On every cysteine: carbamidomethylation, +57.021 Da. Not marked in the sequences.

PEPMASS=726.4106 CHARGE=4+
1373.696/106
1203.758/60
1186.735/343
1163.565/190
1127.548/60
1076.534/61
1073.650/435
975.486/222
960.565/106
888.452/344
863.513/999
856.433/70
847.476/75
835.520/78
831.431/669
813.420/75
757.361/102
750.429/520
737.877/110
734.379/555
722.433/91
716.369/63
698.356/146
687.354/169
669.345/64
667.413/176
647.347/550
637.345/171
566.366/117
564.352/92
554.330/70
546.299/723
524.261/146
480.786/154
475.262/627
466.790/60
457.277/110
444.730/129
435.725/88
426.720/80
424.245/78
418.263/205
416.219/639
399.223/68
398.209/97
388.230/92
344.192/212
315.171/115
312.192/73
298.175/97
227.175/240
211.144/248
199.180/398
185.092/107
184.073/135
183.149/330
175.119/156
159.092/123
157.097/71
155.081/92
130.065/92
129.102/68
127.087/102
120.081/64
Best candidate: LLLSHWLPLIK(gg)TPISTSGPSTASNVR 99%
PTMs: a diglycine remnant of ubiquitin on K11
Formula: C131H216N36O38
Monoisotopic mass: 2901.6076 Da
Intensity explained: 87%
Measured neutral mass: 2901.613 Da
Annotation:
127.087: int(GP-CO)
155.081: int(GP)
157.097: int(PS-CO)
159.092: imm W
175.119: y1
183.149: int(LP-CO)
185.092: int(PS)
199.180: a2
211.144: int(LP)
227.175: b2
298.175: int(PIS)
312.192: int(TPI)
315.171: y6-H2O(2+)
344.192: int(K(gg)T)
388.230: y3
399.223: int(TPIS)
416.219: y8(2+)
435.725: y9-H2O(2+)
444.730: y9(2+)
457.277: int(IK(gg)T)
475.262: y4
480.786: b8(2+)
524.261: int(LSHW)
546.299: y5
554.330: int(IK(gg)TP)
564.352: b5
566.366: int(PLIK(gg))
647.347: y6
667.413: int(PLIK(gg)T)
687.354: y14(2+)
716.369: y7-H2O
722.433: a6
734.379: y7
737.877: y15(2+)
750.429: b6
813.420: y8-H2O
831.431: y8
835.520: a7
863.513: b7
888.452: y9
960.565: b8
975.486: y10
1073.650: b9
1076.534: y11
1163.565: y12
1186.735: b10
1373.696: y14

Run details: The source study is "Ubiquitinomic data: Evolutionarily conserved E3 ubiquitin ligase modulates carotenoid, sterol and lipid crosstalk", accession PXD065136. Organism of origin: Phaffia rhodozyma. The sample: strain: CBS 6938; genotype: wild type; material: cells; time: 12 h culture; extract: K-ε-GG ubiquitin remnant peptide enrichment. The proteins underwent trypsin digestion. The instrument in this experiment was Q Exactive HF-X; ions were fragmented by HCD.